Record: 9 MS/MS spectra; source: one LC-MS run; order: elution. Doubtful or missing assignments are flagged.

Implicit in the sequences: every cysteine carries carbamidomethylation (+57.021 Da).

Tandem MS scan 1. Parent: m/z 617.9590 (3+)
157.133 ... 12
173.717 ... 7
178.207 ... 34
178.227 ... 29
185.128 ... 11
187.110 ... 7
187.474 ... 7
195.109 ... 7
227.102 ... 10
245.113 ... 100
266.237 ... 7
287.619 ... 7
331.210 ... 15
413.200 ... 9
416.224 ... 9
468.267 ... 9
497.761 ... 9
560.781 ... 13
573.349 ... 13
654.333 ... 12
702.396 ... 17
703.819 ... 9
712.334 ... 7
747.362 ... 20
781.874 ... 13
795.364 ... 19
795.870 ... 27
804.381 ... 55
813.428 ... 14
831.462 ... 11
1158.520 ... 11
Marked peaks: 245.113 y2, 185.128 b2, 813.428 b7, 654.333 b10²⁺, 747.362 b12²⁺, 804.381 b13²⁺, 227.102 y2-H2O, 795.870 b13-NH3²⁺, 157.133 a2
Proposed sequence: ALQHSYLHK[GG]DEGNPE (highly likely, 90%)
Molecular formula: C79H118N24O28
Cleavages seen: 5 of 14
Order not fixed by the main ion series: A1-L2, Q3-L7, H8-D10, E11-G12, P14-E15

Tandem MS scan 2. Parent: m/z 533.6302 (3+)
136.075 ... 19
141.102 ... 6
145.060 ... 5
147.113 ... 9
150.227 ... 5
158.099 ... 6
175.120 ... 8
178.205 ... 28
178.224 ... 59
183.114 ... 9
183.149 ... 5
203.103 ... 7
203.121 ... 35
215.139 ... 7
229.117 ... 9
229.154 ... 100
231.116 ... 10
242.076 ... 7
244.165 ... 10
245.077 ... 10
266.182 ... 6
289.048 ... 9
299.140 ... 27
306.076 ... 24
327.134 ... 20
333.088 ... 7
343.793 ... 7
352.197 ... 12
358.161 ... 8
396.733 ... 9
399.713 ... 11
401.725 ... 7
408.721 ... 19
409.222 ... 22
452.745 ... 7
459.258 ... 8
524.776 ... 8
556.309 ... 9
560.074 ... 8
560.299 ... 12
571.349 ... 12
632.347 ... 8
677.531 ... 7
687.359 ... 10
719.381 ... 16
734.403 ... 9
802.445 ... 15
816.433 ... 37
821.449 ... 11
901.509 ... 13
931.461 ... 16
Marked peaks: 147.113 y1, 244.165 y2, 459.258 y5, 560.299 y6, 802.445 y7, 401.725 y7²⁺, 901.509 y8, 229.117 b2, 358.161 b3, 556.309 y10-NH3²⁺, 734.403 y13-H2O²⁺
Proposed sequence: IDELQVVK[GG]TGGTPK (highly likely, 90%)
Molecular formula: C69H119N19O24
Cleavages seen: 8 of 13
Order not fixed by the main ion series: I1-D2, L4-V6, G10-T12

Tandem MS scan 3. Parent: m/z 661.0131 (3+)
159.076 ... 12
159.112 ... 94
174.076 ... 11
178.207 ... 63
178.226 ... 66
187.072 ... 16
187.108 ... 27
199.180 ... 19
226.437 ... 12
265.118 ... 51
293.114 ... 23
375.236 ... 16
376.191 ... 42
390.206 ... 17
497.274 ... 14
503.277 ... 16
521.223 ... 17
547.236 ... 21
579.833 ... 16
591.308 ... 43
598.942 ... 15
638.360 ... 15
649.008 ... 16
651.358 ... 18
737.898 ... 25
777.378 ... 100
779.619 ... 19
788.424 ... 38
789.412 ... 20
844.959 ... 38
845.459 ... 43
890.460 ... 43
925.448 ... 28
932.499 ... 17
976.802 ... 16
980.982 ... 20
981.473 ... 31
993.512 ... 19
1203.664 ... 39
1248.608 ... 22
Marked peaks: 375.236 y3, 591.308 y5, 777.378 y7, 890.460 y8, 737.898 y12²⁺, 788.424 y13²⁺, 844.959 y14²⁺, 293.114 b2, 265.118 a2, 845.459 y14²⁺ iso1
Proposed sequence: EYLTKVDK[GG]LDASESLR (about even, 50%) / EYLTK[GG]VDKLDASESLR (less likely, 35%)

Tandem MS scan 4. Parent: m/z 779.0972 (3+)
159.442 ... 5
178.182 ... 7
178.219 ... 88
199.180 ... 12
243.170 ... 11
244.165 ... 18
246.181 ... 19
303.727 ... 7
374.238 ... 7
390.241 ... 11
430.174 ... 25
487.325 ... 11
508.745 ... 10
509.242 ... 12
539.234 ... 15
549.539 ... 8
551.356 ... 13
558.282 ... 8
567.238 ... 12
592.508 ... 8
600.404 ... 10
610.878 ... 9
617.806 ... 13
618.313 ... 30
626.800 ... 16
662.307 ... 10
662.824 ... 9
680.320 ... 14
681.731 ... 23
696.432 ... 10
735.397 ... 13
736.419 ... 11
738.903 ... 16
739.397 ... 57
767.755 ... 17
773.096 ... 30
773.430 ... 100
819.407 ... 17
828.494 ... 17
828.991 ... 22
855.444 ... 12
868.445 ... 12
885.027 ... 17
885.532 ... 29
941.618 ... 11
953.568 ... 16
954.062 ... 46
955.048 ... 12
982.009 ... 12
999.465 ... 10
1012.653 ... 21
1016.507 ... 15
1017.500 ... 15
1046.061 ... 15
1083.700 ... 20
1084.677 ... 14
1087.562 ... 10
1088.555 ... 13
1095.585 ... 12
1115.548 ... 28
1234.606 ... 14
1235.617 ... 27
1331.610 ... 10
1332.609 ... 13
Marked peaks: 246.181 y2, 374.238 y3, 487.325 y4, 244.165 y4²⁺, 600.404 y5, 941.618 y7, 1012.653 y8, 1083.700 y9, 610.878 y10²⁺, 828.494 y14²⁺, 885.027 y15²⁺, 953.568 y16²⁺, 681.731 y17³⁺, 430.174 b3, 567.238 b4, 680.320 b5, 508.745 b8²⁺, 1115.548 b9, 558.282 b9²⁺, 626.800 b10²⁺, 868.445 b14²⁺, 662.307 b5-H2O, 1234.606 b10-H2O, 617.806 b10-H2O²⁺, 539.234 a4, 773.096 parent-H2O³⁺, 773.430 parent-NH3³⁺, 509.242 b8²⁺ iso1, 828.991 y14²⁺ iso1, 885.532 y15²⁺ iso1
Proposed sequence: EYHHLHQAVHAAK[GG]VILQVK (almost certain, 99%)
Molecular formula: C106H167N33O27
Cleavages seen: 13 of 18
Order not fixed by the main ion series: E1-Y2, H6-A8, K13-V14, V18-K19

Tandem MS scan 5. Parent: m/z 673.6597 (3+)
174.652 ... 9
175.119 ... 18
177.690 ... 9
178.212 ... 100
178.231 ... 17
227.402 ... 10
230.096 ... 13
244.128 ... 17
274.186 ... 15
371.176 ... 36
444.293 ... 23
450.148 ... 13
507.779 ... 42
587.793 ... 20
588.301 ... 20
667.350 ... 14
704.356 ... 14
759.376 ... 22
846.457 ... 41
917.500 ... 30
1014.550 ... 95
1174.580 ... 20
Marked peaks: 175.119 y1, 274.186 y2, 444.293 y4, 846.457 y6, 917.500 y7, 1014.550 y8, 507.779 y8²⁺, 1174.580 y9, 587.793 y9²⁺, 759.376 y12²⁺, 371.176 b3, 230.096 a2
Proposed sequence: CPLMLTECPACK[GG]GLVR (almost certain, 99%)
Molecular formula: C83H143N25O25S4
Cleavages seen: 9 of 15
Order not fixed by the main ion series: C1-L3, L5-E7, C11-K12, G13-L14

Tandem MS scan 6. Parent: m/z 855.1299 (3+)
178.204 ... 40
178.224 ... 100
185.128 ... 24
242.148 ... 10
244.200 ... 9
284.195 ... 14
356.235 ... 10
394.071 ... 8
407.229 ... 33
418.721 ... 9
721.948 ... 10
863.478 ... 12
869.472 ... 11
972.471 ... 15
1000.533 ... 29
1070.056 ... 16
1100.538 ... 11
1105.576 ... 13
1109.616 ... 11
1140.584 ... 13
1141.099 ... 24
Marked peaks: 972.471 y8, 1100.538 y9, 869.472 y15²⁺, 1140.584 y20²⁺, 185.128 b2, 284.195 b3
Proposed sequence: IAVAAASK[GG]PAVEIKQEGDTFYIK (less likely, 35%) / IAVAAASKPAVEIK[GG]QEGDTFYIK (less likely, 20%)

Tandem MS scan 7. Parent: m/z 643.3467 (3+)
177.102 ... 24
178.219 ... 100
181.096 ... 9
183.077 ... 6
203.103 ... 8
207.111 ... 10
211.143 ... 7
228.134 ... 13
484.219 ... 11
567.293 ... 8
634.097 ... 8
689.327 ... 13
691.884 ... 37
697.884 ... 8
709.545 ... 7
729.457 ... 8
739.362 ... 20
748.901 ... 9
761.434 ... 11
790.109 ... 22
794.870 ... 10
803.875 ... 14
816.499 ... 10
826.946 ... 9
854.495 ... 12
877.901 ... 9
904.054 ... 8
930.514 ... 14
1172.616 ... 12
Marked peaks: 930.514 y7, 1172.616 y9, 691.884 y11²⁺, 748.901 y12²⁺, 177.102 a2
Proposed sequence: GFNLNPLNQDELK[GG]ALK (more likely than not, 65%) / GFNLNPLNQDELKALK[GG] (less likely, 25%)

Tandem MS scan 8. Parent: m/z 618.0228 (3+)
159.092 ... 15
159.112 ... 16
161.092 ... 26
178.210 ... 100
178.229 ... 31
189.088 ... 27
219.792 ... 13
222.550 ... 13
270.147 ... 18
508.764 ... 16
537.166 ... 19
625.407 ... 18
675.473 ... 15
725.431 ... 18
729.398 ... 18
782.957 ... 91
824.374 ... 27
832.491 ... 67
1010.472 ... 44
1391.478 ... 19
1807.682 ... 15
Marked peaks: 625.407 y10²⁺, 782.957 y13²⁺, 832.491 y14²⁺, 189.088 b2, 270.147 b3-H2O, 161.092 a2
Proposed sequence: STVDAEAVHKLLTLIK[GG] (about even, 55%) / STVDAEAVHK[GG]LLTLIK (less likely, 35%)

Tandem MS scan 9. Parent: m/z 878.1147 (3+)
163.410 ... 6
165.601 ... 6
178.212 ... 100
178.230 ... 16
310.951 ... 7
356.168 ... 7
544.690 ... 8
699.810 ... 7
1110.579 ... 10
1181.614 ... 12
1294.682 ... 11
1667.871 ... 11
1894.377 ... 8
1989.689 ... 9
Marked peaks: 1110.579 y8, 1181.614 y9, 1294.682 y10, 1667.871 y13, 356.168 b3-NH3
Proposed sequence: QMLAVSATYPEFLANALTK[GG]YMR (about even, 60%)

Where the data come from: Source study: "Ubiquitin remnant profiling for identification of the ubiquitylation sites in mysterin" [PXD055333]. The sample analysed here came from Homo sapiens. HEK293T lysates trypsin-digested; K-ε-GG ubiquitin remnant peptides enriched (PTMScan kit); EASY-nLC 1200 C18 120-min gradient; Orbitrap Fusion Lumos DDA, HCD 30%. Sample conditions: strain: HEK293T; material: cells; genotype: mysterin wild type overexpression; extract: K-ε-GG ubiquitin remnant peptide enrichment. Digestion enzyme: trypsin. Run on Orbitrap Fusion Lumos, fragmented with HCD.